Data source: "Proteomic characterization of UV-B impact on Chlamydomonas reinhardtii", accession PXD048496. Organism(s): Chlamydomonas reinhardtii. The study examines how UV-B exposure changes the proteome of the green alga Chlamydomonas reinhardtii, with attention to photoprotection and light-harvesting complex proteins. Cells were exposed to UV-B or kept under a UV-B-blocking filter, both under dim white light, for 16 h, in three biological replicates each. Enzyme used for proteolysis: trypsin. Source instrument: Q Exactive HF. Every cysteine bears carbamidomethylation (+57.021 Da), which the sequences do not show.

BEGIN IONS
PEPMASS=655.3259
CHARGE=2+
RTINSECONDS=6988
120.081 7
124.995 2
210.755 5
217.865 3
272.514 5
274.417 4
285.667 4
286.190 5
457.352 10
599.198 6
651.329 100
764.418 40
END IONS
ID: (pyro)-QGMFVLPFMTR 60%
Assigned peaks: 651.329: y5, 764.418: y6, 120.081: imm(F)